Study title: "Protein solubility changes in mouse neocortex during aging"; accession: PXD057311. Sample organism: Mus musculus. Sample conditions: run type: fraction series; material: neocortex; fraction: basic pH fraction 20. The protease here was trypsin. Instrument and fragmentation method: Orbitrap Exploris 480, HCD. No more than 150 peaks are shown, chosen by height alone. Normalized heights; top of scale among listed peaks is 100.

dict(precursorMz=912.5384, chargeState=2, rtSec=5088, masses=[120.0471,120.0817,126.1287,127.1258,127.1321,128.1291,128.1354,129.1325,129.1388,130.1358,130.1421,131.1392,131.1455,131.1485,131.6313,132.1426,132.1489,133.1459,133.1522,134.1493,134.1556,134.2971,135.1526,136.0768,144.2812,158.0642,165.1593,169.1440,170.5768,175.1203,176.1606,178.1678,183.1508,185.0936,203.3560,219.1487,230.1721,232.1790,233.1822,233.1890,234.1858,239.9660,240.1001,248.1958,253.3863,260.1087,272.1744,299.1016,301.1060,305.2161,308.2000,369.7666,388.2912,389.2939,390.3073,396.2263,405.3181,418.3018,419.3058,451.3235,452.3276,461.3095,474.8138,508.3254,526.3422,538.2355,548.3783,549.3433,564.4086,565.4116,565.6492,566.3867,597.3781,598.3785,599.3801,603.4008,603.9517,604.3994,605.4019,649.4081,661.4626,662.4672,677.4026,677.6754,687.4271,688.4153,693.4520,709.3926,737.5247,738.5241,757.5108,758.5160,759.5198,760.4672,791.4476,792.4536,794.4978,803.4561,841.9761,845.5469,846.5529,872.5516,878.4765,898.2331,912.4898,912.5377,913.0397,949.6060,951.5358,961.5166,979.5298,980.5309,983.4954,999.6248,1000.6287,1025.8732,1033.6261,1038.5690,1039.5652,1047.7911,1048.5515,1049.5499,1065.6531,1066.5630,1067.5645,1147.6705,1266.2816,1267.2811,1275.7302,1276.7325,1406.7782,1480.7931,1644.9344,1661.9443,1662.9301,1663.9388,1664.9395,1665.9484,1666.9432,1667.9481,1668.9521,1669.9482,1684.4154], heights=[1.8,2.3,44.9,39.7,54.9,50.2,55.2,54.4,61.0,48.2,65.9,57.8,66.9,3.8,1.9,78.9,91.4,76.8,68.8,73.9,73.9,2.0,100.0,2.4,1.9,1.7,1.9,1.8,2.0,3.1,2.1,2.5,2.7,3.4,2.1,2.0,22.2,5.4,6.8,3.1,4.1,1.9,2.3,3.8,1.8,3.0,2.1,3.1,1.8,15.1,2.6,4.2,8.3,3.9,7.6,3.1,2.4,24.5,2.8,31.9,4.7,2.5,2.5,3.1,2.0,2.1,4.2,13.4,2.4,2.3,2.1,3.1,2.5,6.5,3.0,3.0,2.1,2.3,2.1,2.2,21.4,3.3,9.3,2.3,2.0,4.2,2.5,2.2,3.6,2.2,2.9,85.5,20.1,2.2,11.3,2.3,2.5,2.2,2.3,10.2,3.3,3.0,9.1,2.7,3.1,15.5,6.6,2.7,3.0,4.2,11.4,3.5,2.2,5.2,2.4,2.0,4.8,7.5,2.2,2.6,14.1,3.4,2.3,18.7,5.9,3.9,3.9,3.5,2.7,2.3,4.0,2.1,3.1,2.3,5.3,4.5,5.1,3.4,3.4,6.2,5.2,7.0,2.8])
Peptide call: [TMTpro]-LMQNSTSPPLK[TMTpro] (firm)
Mods: a TMTpro tag on the N-terminus and a TMTpro tag on K11
Molecular formula: C68[13C]14H140N16[15N]4O23S
Monoisotopic mass: 1823.0472 Da
Explained intensity: 85%
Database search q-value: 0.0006
From protein: Phospholipid-transporting ATPase IA (Atp8a1, P70704)
Protein positions: 276-286
Species: Mus musculus
Labelled peaks: tag reporter 135.1526, tag reporter 132.1489, y4 758.5160, tag reporter 132.1426, tag reporter 133.1459, tag reporter 134.1493, tag reporter 134.1556, tag reporter 133.1522, tag reporter 131.1455, tag reporter 130.1421, tag reporter 129.1388, tag reporter 131.1392, tag reporter 128.1354, tag reporter 127.1321, tag reporter 129.1325, tag reporter 128.1291, tag reporter 130.1358, tag reporter 126.1287, tag reporter 127.1258, y1 451.3235, b1 418.3018, y3 661.4626, y4 iso1 759.5198, b7 1066.5630, p^2 912.5377, cleaved tag 305.2161, b7-18 1048.5515, b2 549.3433, b6 979.5298, b4 791.4476, y5 845.5469, b3 677.4026, b5 878.4765, a1 390.3073, a7 1038.5690, p^2 iso1 913.0397, b7 iso1 1067.5645, y7 1033.6261, y1 iso1 452.3276, b6-18 961.5166, y10 1406.7782, y8 1147.6705, tag reporter 131.1485, b6 iso1 980.5309, b7-18 iso1 1049.5499, int. SP 185.0936, y5 iso1 846.5529, y3 iso1 662.4672, a6 951.5358, int. MQ 260.1087, b1 iso1 419.3058, y9 1275.7302, int. PPL 308.2000, y2 564.4086, y9 iso1 1276.7325, b4 iso1 792.4536, a7 iso1 1039.5652, a3 649.4081